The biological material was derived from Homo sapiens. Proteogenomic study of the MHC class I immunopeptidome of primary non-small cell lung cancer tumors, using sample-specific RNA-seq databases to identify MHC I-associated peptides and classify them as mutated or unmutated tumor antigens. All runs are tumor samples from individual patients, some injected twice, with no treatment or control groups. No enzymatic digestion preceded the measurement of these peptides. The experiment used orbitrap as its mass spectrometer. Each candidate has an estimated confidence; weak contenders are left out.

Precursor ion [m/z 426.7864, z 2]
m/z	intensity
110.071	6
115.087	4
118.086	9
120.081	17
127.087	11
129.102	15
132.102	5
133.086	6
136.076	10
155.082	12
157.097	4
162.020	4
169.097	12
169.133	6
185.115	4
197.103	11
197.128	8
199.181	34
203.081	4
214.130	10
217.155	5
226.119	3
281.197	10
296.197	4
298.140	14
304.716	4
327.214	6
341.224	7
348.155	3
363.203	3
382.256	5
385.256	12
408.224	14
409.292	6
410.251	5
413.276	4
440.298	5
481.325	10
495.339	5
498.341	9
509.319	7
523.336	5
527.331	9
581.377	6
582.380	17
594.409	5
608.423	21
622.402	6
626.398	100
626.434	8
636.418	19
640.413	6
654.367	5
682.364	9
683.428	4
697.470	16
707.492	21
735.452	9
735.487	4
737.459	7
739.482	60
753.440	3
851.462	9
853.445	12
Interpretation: IIGRPVVV (98%)
Modifications: none
Formula: C40H73N11O9
Error: -1.2 ppm
Intensity explained: 43%
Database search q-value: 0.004
Precursor neutral mass: 851.558 Da
Matched peaks: [(118.09, "y1"), (199.18, "a2"), (217.16, "y2"), (296.20, "PVV internal"), (327.21, "IGR internal"), (410.25, "GRPV internal"), (413.28, "y4"), (440.30, "b4"), (608.42, "a6"), (626.40, "y6"), (636.42, "b6"), (707.49, "a7"), (735.49, "b7"), (739.48, "y7")]